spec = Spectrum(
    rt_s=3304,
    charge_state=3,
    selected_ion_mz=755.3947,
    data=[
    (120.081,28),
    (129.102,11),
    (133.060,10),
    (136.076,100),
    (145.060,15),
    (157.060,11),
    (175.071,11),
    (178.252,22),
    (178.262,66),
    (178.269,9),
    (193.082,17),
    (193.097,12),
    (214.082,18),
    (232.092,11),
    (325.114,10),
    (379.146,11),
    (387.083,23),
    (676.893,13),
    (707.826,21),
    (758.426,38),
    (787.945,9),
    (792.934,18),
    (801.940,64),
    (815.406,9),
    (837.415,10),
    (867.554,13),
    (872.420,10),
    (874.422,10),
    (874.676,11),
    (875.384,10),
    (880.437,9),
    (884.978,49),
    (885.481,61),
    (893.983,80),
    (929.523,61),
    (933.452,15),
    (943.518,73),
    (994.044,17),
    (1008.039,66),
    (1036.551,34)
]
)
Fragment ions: 136.076 is immonium Y, 145.060 is int(GS), 175.071 is y2-H2O, 193.082 is y2, 232.092 is y3-H2O, 379.146 is y4, 676.893 is b12 2+, 758.426 is b13 2+, 792.934 is b14-H2O 2+, 801.940 is b14 2+, 884.978 is b16-H2O 2+, 885.481 is b16-H2O 2+ isotope, 893.983 is b16 2+, 943.518 is b17 2+, 1008.039 is b18 2+, 1036.551 is b19 2+
Top candidate: RPQAPITGYRIVYSPSVEGSS (0.90)
Modifications: none | Chemical formula: C100H158N28O32 | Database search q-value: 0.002 | Source protein: Fibronectin (FN1, P02751) | Organism: Homo sapiens | Order not shown by the fragments: R1-V12, P15-S16

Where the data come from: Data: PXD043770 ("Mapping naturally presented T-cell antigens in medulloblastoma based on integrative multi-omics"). The sample was prepared from Homo sapiens. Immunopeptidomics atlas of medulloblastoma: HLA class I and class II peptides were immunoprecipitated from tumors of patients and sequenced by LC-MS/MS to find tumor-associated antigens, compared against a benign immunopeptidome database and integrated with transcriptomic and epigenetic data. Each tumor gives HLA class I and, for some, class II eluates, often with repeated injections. The sample: material: brain tumor tissue; clinical group: medulloblastoma; extract: HLA class II immunoprecipitation (Tü39 and L243). The workflow contained no protease digestion step. Fragmentation was carried out by HCD, with Orbitrap Fusion Lumos as the instrument.